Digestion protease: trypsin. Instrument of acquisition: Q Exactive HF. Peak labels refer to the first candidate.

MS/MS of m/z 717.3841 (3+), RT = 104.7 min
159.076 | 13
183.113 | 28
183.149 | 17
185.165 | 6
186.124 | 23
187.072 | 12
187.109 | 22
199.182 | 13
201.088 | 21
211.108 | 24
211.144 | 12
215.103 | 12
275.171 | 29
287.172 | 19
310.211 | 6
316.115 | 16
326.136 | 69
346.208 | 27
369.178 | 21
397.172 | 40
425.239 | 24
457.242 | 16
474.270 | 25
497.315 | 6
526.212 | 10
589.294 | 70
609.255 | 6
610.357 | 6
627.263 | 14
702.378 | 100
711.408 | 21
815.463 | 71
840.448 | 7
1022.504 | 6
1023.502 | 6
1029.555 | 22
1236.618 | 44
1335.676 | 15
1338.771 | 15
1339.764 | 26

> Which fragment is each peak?
275.17 y3 +GAK, 346.21 y4 +A, 474.27 y5 +Q, 589.29 y6 +D, 702.38 y7 +L, 815.46 y8 +I, 1029.56 y10 +DV, 1338.77 y13 +PLV, 211.11 b2 +(pyro)-QV, 326.14 b3 +D, 397.17 b4 +A, 526.21 b5 +E, 627.26 b6 +T, 1022.50 b10, 1236.62 b12 +VD, 1335.68 b13 +V, 457.24 y5-NH3, 609.26 b6-H2O, 183.11 a2, 369.18 a4, 159.08 int(TG), 183.15 int(PL-CO), 186.12 int(GK), 187.07 int(DA), 187.11 int(VD-CO), 201.09 int(AE), 211.14 int(PL), 215.10 int(VD), 287.17 int(TGK), 310.21 int(PLV), 316.12 int(DAE), 425.24 int(PLVD), 1023.50 b10 isotope

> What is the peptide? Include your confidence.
{"(pyro)-QVDAETGKPLVDVILDQAGAK": "confident, 99%"}

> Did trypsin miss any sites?
It has none.

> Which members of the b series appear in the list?
b2, b3, b4, b5, b6, b10, b12 and b13.

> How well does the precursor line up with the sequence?
The error is +1.8 ppm, given a calculated m/z of 717.3828.